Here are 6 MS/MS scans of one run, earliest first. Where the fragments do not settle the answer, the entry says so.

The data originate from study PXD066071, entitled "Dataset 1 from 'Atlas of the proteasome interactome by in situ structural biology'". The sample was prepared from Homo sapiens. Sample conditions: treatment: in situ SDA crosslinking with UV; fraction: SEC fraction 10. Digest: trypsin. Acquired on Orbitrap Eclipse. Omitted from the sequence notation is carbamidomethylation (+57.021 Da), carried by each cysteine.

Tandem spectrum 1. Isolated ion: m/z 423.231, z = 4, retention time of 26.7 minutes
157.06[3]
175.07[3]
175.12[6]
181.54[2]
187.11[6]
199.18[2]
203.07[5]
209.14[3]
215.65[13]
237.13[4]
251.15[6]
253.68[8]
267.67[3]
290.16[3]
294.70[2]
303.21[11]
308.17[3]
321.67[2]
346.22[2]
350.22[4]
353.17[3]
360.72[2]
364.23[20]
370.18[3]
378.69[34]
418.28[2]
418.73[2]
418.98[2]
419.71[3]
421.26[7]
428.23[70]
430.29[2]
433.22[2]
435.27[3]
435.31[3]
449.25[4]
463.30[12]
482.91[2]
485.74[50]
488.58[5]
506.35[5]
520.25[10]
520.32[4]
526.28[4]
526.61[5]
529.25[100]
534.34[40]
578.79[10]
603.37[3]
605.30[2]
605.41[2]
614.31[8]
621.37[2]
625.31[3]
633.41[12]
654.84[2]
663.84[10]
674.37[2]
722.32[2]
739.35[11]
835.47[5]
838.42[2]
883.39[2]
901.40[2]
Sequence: LLHVAVSDVND(-h2o)DVRR
Reliability: 0.45
Alternatives: LLHVAVSDVNDD(-h2o)VRR, 0.45
Labelled peaks for the first candidate: 175.12 y(1) +R; 430.29 y(3) +VR; 215.65 y(3)^2+; 321.67 y(5)^2+ +D(-h2o)D; 378.69 y(6)^2+ +N; 428.23 y(7)^2+ +V; 485.74 y(8)^2+ +D; 529.25 y(9)^2+ +S; 353.17 y(9)^3+; 578.79 y(10)^2+ +V; 614.31 y(11)^2+ +A; 663.84 y(12)^2+ +V; 488.58 y(13)^3+ +H; 526.28 y(14)^3+ +L; 364.23 b(3) +LLH; 463.30 b(4) +V; 534.34 b(5) +A; 267.67 b(5)^2+; 633.41 b(6) +V; 360.72 b(7)^2+ +S; 835.47 b(8) +D; 625.31 y(5)-17; 739.35 y(6)-17; 370.18 y(6)-17^2+; 838.42 y(7)-17; 419.71 y(7)-17^2+; 520.25 y(9)-18^2+; 605.30 y(11)-18^2+; 654.84 y(12)-18^2+; 346.22 b(3)-18; 199.18 a(2); 435.31 a(4); 506.35 a(5); 605.41 a(6); 418.73 p-18^4+; 418.98 p-17^4+; 175.07 int. SD-28; 187.11 int. VS; 203.07 int. SD; 209.14 int. HV-28; 237.13 int. HV; 251.15 int. LH; 308.17 int. HVA; 350.22 int. LHV; 421.26 int. LHVA; 526.61 y(14)^3+ 13C

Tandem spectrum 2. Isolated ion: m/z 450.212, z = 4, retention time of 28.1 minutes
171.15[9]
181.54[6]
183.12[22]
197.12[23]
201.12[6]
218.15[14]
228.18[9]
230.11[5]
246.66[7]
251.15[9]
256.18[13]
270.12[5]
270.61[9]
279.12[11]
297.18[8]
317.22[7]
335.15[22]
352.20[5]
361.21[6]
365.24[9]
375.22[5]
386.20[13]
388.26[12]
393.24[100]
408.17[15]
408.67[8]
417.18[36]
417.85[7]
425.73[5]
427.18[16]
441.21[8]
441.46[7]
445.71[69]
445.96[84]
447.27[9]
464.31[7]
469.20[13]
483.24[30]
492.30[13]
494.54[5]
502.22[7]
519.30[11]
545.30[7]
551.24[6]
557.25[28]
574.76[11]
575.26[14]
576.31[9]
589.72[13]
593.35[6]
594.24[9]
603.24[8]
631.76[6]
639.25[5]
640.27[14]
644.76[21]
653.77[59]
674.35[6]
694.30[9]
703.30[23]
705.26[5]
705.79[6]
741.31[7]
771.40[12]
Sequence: RVHVTQEDFEMAVAK, carrying a calcium ion in place of two protons (+37.947 Da) at an undetermined site
Reliability: 0.90
Labelled peaks: 218.15 y(2) +AK; 317.22 y(3) +V; 388.26 y(4) +A; 519.30 y(5) +M; 417.18 y(7)^2+ +FE(ca); 603.24 y(10)^2+ +QED; 653.77 y(11)^2+ +T; 703.30 y(12)^2+ +V; 256.18 b(2) +RV; 393.24 b(3) +H; 197.12 b(3)^2+; 492.30 b(4) +V; 246.66 b(4)^2+; 593.35 b(5) +T; 297.18 b(5)^2+; 361.21 b(6)^2+ +Q; 425.73 b(7)^2+ +E; 483.24 b(8)^2+ +D; 640.27 b(10)^2+ +FE(ca); 427.18 b(10)^3+; 705.79 b(11)^2+ +M; 741.31 b(12)^2+ +A; 494.54 b(12)^3+; 551.24 b(14)^3+ +VA; 201.12 y(2)-17; 408.17 y(7)-18^2+; 408.67 y(7)-17^2+; 594.24 y(10)-18^2+; 644.76 y(11)-18^2+; 694.30 y(12)-18^2+; 375.22 b(3)-18; 352.20 b(6)-18^2+; 631.76 b(10)-17^2+; 228.18 a(2); 365.24 a(3); 464.31 a(4); 445.71 p-18^4+; 445.96 p-17^4+; 230.11 int. TQ

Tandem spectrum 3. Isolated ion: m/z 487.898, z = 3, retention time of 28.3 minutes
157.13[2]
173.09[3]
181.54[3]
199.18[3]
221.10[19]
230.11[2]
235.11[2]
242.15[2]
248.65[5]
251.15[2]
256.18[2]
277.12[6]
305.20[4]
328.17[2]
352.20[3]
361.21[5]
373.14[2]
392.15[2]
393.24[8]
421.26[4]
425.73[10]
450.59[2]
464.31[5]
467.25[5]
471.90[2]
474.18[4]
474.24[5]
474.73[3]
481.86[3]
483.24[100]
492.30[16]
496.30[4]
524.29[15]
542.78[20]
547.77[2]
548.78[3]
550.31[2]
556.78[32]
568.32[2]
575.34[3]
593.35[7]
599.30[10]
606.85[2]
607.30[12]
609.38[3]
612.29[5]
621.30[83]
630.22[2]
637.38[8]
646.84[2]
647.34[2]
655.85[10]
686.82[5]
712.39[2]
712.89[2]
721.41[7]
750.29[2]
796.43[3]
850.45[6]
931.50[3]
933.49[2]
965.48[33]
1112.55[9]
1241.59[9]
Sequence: RVHVTQEDFEMA
Reliability: 0.99
Explained intensity: 72%; Order not shown by the fragments: R1-V2
Labelled peaks: 221.10 y(2) +MA; 256.18 b(2) +RV; 393.24 b(3) +H; 492.30 b(4) +V; 593.35 b(5) +T; 721.41 b(6) +Q; 361.21 b(6)^2+; 850.45 b(7) +E; 425.73 b(7)^2+; 965.48 b(8) +D; 483.24 b(8)^2+; 1112.55 b(9) +F; 556.78 b(9)^2+; 1241.59 b(10) +E; 621.30 b(10)^2+; 686.82 b(11)^2+ +M; 575.34 b(5)-18; 352.20 b(6)-18^2+; 474.24 b(8)-18^2+; 474.73 b(8)-17^2+; 547.77 b(9)-18^2+; 612.29 b(10)-18^2+; 464.31 a(4); 230.11 int. TQ; 277.12 int. FE; 373.14 int. QED; 392.15 int. EDF; 474.18 int. TQED

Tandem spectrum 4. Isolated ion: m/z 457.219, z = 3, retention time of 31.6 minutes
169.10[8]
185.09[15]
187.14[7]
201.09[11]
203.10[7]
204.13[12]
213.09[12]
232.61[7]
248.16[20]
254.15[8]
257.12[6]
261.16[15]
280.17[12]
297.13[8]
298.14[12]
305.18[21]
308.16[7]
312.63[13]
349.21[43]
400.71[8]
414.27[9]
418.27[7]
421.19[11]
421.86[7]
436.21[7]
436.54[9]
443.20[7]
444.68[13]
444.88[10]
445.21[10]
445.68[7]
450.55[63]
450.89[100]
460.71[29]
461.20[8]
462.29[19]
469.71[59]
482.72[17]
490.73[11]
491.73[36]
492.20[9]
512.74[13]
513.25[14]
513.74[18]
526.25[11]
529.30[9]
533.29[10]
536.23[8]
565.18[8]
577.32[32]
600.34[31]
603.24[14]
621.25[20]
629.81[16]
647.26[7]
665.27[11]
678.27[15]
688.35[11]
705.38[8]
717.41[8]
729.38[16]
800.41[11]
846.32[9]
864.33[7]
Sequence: ETLPAEQDLTTK with an aluminium ion in place of three protons (+23.958 Da) (unlocalised)
Reliability: 0.90
Labelled peaks: 248.16 y(2) +TK; 349.21 y(3) +T; 462.29 y(4) +L; 577.32 y(5) +D; 705.38 y(6) +Q; 513.74 y(9)^2+ +PAE(al); 665.27 b(6); 688.35 y(6)-17; 213.09 b(2)-18; 647.26 b(6)-18; 203.10 a(2)

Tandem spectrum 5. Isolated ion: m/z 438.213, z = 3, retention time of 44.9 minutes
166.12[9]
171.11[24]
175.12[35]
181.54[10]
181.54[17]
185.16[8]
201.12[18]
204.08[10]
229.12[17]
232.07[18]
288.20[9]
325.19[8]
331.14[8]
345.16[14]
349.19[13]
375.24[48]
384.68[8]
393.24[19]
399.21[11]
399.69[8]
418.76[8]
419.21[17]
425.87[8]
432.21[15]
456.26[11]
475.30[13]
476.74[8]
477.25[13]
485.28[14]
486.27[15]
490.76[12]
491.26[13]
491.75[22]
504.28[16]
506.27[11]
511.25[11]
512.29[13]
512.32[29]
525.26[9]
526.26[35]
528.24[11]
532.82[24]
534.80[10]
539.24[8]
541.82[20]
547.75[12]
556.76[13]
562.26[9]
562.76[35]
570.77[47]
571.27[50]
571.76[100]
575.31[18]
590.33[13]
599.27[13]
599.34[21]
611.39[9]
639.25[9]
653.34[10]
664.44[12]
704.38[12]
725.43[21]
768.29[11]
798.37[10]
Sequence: GLCAIAQAESLR with an aluminium ion in place of three protons (+23.958 Da) (unlocalised)
Reliability: 0.90
Labelled peaks: 175.12 y(1) +R; 288.20 y(2) +L; 375.24 y(3) +S; 528.24 y(4) +E(al); 599.27 y(5) +A; 798.37 y(7) +AQ; 399.69 y(7)^2+; 491.75 y(9)^2+ +AI; 571.76 y(10)^2+ +C; 419.21 y(11)^3+ +L; 171.11 b(2) +GL; 331.14 b(3) +C; 562.76 y(10)-18^2+; 432.21 p-18^3+; 345.16 int. LCA

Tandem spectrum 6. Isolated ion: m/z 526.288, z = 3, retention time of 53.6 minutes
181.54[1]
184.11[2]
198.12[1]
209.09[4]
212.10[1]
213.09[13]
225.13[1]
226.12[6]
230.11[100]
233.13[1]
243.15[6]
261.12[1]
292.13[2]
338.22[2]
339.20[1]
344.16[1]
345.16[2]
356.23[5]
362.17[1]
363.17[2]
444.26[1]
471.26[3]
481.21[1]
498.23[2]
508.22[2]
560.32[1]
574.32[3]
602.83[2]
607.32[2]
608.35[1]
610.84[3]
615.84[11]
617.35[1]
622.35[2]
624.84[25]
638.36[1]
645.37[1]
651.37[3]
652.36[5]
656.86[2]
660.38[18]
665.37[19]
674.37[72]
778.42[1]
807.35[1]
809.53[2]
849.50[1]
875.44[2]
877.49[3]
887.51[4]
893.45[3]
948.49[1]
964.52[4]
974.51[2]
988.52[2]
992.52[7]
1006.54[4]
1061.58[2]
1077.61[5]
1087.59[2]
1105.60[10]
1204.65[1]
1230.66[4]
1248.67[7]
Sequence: NKLDFLRPYTVPN
Reliability: 0.99
Explained intensity: 72%; Order not shown by the fragments: N1-K2, F5-R7, P8-Y9, P12-N13
Labelled peaks: 230.11 y(2) +PN; 243.15 b(2) +NK; 356.23 b(3) +L; 471.26 b(4) +D; 887.51 b(7) +FLR; 444.26 b(7)^2+; 574.32 b(9)^2+ +PY; 1248.67 b(10) +T; 624.84 b(10)^2+; 674.37 b(11)^2+ +V; 212.10 y(2)-18; 213.09 y(2)-17; 225.13 b(2)-18; 226.12 b(2)-17; 338.22 b(3)-18; 339.20 b(3)-17; 1230.66 b(10)-18; 615.84 b(10)-18^2+; 665.37 b(11)-18^2+; 233.13 int. PY-28; 261.12 int. PY; 344.16 int. PYT-18; 362.17 int. PYT